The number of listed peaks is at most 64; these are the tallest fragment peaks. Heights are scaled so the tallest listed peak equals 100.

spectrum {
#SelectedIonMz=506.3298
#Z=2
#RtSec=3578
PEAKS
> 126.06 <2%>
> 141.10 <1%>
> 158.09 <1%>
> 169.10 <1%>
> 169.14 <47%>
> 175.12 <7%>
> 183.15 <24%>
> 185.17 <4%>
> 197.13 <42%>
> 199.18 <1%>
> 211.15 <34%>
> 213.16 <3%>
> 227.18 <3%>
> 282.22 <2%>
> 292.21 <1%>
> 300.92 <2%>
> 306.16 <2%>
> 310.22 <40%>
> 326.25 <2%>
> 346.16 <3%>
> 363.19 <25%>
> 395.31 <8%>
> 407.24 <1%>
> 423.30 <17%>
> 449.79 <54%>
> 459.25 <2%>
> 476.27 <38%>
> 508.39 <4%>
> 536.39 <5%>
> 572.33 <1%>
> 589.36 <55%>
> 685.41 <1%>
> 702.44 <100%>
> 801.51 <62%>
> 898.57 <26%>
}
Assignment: LPVLLLGMR (0.99)
PTMs: none | Error: +13.8 ppm | Share of listed intensity explained: 99% | Bond coverage: 8 of 8 | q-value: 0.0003
Matched peaks:
m/z 175.12: y1
m/z 306.16: y2
m/z 363.19: y3
m/z 476.27: y4
m/z 589.36: y5
m/z 702.44: y6
m/z 801.51: y7
m/z 898.57: y8
m/z 449.79: y8^2
m/z 211.15: b2
m/z 310.22: b3
m/z 423.30: b4
m/z 536.39: b5
m/z 158.09: y1-NH3
m/z 346.16: y3-NH3
m/z 459.25: y4-NH3
m/z 572.33: y5-NH3
m/z 685.41: y6-NH3
m/z 292.21: b3-H2O
m/z 183.15: a2
m/z 282.22: a3
m/z 395.31: a4
m/z 508.39: a5
m/z 169.14: internal-PV-CO
m/z 185.17: internal-VL-CO
m/z 197.13: internal-PV
m/z 199.18: internal-LL-CO
m/z 213.16: internal-VL
m/z 227.18: internal-LL
m/z 326.25: internal-VLL

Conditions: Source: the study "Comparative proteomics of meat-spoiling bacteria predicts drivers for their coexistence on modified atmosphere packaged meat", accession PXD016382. For digestion, trypsin was used. Data were collected with HCD fragmentation on Q Exactive HF-X.